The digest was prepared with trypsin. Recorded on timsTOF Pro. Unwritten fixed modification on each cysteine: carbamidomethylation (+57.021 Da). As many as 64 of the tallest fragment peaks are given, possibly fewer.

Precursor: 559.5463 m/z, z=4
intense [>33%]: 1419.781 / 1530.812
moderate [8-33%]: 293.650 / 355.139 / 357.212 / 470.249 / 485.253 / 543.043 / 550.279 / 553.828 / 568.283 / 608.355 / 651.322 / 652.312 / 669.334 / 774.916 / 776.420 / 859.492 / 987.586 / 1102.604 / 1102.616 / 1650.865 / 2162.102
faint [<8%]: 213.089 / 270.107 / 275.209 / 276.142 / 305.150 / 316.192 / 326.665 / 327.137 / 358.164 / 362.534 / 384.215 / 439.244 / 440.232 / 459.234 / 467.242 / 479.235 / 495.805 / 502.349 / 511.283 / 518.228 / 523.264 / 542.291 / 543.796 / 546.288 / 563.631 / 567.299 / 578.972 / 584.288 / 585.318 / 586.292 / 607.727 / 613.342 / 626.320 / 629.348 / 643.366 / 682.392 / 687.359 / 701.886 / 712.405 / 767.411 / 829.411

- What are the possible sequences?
  #1 QGWLTTEGFLDKIDENLKK (very high)

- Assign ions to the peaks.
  [(275.209, "y2"), (316.192, "y5++"), (355.139, "b3-NH3"), (357.212, "LDK internal"), (358.164, "IDE internal"), (467.242, "b4-H2O"), (485.253, "b4"), (568.283, "b5-H2O"), (586.292, "b5"), (608.355, "y10++"), (669.334, "b6-H2O"), (687.359, "b6"), (701.886, "y12-NH3++"), (774.916, "y13++"), (859.492, "y7"), (987.586, "y8"), (1102.616, "y9"), (1419.781, "y12"), (1530.812, "y13-H2O")]

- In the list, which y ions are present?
  y2, y5, y7, y8, y9, y10, y12 and y13.